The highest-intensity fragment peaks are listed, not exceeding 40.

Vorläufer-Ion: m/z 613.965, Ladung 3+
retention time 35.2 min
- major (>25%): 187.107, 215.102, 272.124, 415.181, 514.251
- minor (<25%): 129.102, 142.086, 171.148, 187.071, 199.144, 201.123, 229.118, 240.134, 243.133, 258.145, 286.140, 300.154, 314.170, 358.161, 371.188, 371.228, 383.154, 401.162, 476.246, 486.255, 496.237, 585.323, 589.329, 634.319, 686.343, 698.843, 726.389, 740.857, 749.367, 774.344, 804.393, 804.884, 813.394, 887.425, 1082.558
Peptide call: DVGATEGQDLQHISNQK
Reliability: high, 99%
Calculated monoisotopic mass: 1838.8759 Da; Intensity explained: 59%; Protein's organism: Homo sapiens
Identified fragments: 129.10 = y(1)-H2O; 187.07 = int. EG; 187.11 = a(2); 201.12 = int. IS; 215.10 = b(2); 229.12 = int. DL; 258.15 = y(2)-NH3; 272.12 = b(3); 476.25 = y(4); 589.33 = y(5); 634.32 = y(11)++; 698.84 = y(12)++; 726.39 = y(6); 740.86 = y(13)-NH3++; 749.37 = y(13)++; 804.39 = y(15)-H2O++; 804.88 = y(15)-NH3++; 813.39 = y(15)++; 1082.56 = y(9)

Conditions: The sample analysed here came from Homo sapiens. MS2 fragmentation method: HCD.